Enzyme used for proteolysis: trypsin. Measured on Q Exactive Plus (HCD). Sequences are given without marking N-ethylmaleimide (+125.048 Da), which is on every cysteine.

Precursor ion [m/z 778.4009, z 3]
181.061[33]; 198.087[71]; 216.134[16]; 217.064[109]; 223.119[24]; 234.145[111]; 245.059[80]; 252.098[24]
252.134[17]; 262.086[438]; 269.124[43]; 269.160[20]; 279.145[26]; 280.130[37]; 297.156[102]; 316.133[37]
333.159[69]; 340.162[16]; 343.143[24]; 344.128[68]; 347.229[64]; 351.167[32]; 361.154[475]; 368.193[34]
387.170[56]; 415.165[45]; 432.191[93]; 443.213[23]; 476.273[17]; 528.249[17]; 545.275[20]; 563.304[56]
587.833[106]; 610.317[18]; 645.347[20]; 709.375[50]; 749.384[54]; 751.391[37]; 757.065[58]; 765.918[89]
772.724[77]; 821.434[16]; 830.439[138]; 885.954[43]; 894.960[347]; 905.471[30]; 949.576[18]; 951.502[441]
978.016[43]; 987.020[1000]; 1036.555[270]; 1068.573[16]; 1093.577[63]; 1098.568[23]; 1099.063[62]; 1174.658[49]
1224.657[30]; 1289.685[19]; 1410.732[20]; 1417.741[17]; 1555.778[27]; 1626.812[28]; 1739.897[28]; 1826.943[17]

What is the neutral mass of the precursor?
2332.181 Da, obtained as 3 × (m/z − 1.00728).

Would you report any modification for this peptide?
Yep: oxidation on M1.

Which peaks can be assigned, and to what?
234.145  y2 +SK
347.229  y3 +L
476.273  y4 +E
563.304  y5 +S
749.384  y6 +W
905.471  y8 +GV
1174.658  y10 +LR
587.833  y10++
1289.685  y11 +D
645.347  y11++
1417.741  y12 +Q
709.375  y12++
765.918  y13++ +L
830.439  y14++ +E
894.960  y15++ +E
951.502  y16++ +L
987.020  y17++ +A
1036.555  y18++ +V
1093.577  y19++ +N
262.086  b2 +M(+15.99)N
361.154  b3 +V
432.191  b4 +A
545.275  b5 +L
885.954  b15++
216.134  y2-H2O
821.434  y14-H2O++
978.016  y17-H2O++
198.087  b2-CH4SO
245.059  b2-NH3
297.156  b3-CH4SO
343.143  b3-H2O
344.128  b3-NH3
368.193  b4-CH4SO
415.165  b4-NH3
528.249  b5-NH3
610.317  b6-CH4SO
333.159  a3
757.065  prec-CH4SO+++
772.724  prec-NH3+++
443.213  internal-ALEE

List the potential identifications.
* M(+15.99)NVALEELQDLRGVWSELSK, secure

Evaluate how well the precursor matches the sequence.
The expected m/z is 778.3984, making the error +3.2 ppm.

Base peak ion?
m/z 987.020 is labelled y17++, which refers to the last 17 residues (ALEELQDLRGVWSELSK), charge 2+.

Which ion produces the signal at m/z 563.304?
That peak, m/z 563.304, is y5: the last 5 residues (SELSK), charge 1+.

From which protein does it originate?
Dynein heavy chain, cytoplasmic (Dhc64C, P37276), residues 1309 to 1328.